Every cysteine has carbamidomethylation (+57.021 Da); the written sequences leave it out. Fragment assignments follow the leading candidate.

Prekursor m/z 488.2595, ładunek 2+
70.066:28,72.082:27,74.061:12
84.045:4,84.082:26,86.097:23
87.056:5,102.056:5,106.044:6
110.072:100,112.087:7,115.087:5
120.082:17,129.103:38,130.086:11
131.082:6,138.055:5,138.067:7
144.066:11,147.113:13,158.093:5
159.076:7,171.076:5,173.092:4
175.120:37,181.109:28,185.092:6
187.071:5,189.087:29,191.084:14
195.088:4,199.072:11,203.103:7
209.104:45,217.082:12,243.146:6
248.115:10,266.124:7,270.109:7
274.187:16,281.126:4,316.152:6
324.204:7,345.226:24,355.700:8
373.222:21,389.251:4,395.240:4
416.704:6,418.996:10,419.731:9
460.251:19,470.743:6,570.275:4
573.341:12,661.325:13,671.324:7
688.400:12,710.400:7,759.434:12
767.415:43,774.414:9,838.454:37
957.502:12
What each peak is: 175.120 y(1), 345.226 y(3), 460.251 y(4), 573.341 y(5), 710.400 y(6), 355.700 y(6)^2+, 767.415 y(7), 838.454 y(8), 419.731 y(8)^2+, 209.104 b(2), 266.124 b(3), 316.152 b(6)^2+, 158.093 y(1)-NH3, 248.115 b(3)-H2O, 181.109 a(2), 195.088 int. GH, 72.082 imm. V, 86.097 imm. L/I, 110.072 imm. H, 112.087 imm. R-NH3
Match: HAGHLDVAR
Confidence: 0.99
Next best: none
Mods: none; Elemental formula: C41H66N16O12; Share of listed intensity explained: 50%; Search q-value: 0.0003; From protein: DinB superfamily protein (SRIMR7_37165, A0ABY3ZDD3); Position in protein: 159-167; Species: Streptomyces rimosus

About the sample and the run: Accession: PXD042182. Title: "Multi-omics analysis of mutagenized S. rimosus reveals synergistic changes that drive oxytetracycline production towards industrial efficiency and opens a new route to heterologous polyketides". Sample origin: Streptomyces rimosus subsp. rimosus. Recorded for this sample: material: cells. The digestion used trypsin. Instrument | Q Exactive HF. Processing: isotope clusters collapsed and converted to charge 1; other peaks left as measured.